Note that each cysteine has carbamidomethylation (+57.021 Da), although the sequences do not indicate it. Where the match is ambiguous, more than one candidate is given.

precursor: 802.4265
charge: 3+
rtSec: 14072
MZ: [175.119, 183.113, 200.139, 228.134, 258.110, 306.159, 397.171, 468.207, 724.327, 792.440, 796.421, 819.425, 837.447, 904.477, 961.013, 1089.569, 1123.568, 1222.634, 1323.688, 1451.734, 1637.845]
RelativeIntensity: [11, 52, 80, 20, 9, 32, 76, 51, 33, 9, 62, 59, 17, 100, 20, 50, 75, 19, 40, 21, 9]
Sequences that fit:
- QVADALGISVQTVTNAYKELER: strong, 90%
Modified residues: none; Elemental formula: C104H173N29O36; Monoisotopic mass: 2404.2598 Da; Error: -0.9 ppm; Cleavages seen: 10 of 21
Interpreted peaks:
| m/z | ion |
|---|---|
| 175.119 | y1 |
| 200.139 | a2 |
| 228.134 | b2 |
| 397.171 | b4-NH3 |
| 468.207 | b5-NH3 |
| 796.421 | prec-H2O^3 |
| 819.425 | y14^2 |
| 837.447 | y6 |
| 904.477 | y16^2 |
| 961.013 | y17^2 |
| 1089.569 | y20^2 |
| 1123.568 | y9 |
| 1222.634 | y10 |
| 1323.688 | y11 |
| 1451.734 | y12 |
| 1637.845 | y14 |

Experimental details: Biological source: Pseudomonas putida KT2440. The protease used was trypsin. The instrument in this experiment was LTQ Orbitrap XL.